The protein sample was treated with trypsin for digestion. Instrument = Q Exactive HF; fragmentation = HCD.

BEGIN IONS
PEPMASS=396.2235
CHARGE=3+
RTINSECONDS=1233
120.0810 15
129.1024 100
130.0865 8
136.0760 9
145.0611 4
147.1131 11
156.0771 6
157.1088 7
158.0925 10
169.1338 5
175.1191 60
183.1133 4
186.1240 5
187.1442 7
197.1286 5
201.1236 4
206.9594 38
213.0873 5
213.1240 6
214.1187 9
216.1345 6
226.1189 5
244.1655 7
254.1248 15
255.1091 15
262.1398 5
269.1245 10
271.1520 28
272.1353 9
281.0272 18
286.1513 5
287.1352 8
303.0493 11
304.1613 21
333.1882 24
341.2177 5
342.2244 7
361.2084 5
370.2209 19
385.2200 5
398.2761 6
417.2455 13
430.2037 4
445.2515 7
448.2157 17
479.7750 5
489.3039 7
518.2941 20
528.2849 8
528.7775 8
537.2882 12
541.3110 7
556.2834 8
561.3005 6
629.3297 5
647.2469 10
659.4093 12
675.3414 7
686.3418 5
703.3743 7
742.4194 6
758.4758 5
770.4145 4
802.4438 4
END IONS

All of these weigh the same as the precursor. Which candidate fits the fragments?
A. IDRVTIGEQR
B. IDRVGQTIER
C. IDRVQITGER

Select B (IDRVGQTIER).

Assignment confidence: firm, 99%
Peaks accounted for: y1-H2O 157.1088, y1-NH3 158.0925, y1 175.1191, a2 201.1236, y2-H2O 286.1513, y2-NH3 287.1352, y2 304.1613, b3 385.2200, y3 417.2455, y8^2 479.7750, y4 518.2941, y9-H2O^2 528.2849, y9-NH3^2 528.7775, y9^2 537.2882, b5 541.3110, y5-NH3 629.3297, y6-NH3 686.3418, y6 703.3743, a7 742.4194, b7 770.4145, y7 802.4438